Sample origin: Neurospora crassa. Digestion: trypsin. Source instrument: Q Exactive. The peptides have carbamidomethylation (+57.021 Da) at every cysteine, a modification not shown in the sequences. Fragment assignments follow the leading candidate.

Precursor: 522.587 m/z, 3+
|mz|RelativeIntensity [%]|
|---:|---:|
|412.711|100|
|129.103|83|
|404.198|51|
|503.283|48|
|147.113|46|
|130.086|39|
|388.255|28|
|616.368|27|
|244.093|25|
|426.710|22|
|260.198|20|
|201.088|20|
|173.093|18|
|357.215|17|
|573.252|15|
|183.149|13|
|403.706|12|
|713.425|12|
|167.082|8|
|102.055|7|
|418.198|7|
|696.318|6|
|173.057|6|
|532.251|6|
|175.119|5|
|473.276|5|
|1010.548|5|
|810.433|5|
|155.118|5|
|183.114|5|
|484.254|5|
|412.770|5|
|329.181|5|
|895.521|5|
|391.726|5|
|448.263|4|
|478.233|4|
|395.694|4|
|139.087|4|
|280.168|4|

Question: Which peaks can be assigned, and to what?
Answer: y1 147.11, y2 260.20, y4 388.26, y5 503.28, y6 616.37, y7 713.43, y7++ 357.22, b3 329.18, b5 573.25, y1-H2O 129.10, y1-NH3 130.09, y8-H3PO4++ 391.73, y9-H3PO4 895.52, y9-H3PO4++ 448.26, y10-H3PO4 1010.55, b2-NH3 183.11, b8-H3PO4++ 426.71, int DG 173.06, int AE-CO 173.09, int AE 201.09, int DGA 244.09, immonium E 102.06

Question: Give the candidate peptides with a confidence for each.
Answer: KAEEDLS(+79.97)PIDGALK - 0.99